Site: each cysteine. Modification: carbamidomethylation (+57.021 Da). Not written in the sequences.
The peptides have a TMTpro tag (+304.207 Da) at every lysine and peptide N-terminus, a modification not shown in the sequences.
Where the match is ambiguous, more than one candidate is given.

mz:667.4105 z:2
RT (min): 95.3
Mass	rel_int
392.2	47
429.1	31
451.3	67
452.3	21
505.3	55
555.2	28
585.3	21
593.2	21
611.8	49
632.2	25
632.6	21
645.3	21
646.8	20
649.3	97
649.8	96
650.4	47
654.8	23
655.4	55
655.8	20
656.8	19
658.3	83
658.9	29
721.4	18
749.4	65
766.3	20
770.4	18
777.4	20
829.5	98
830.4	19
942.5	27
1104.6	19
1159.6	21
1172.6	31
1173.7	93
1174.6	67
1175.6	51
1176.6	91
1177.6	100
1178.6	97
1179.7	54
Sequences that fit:
1) SLPFPTVLR: 0.98
Modified residues: only the fixed ones; Calculated mass: 1332.8090 Da; Protein: Carabin (TBC1D10C, Q8IV04); Position in protein: 263-271; Taxon: Homo sapiens; Residues the ladder does not order: P3-F4, P5-L8
Fragment ions: b1 (392.2), b2 (505.3), y5 (585.3), parent-H2O²⁺ (658.3), a4 (721.4), b4 (749.4), y7 (829.5), y7 iso1 (830.4), y8 (942.5), b8 (1159.6)

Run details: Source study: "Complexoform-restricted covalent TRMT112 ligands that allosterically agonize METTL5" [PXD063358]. The sample was obtained from Homo sapiens. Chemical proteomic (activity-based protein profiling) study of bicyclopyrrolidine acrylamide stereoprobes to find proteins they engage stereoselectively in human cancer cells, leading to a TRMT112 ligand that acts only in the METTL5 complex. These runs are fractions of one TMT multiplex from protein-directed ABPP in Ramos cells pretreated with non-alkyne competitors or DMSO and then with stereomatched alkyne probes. Sample details: strain: Ramos; material: cells; extract: streptavidin enrichment of probe-labelled proteins (protein-directed ABPP); method: TMT multiplex, MS3, Orbitrap; multiplexed conditions: DMSO or competitors FWG-1A, FWG-1B, FWG-2A, FWG-2B (50 µM, 3 h) followed by alkyne probes FWG-3A, FWG-3B, FWG-4A, FWG-4B (10 µM, 1 h); fraction: 10. Proteins were cut into peptides with trypsin. Dissociation method: CID. The fragment scans are low resolution (about ±0.5 m/z).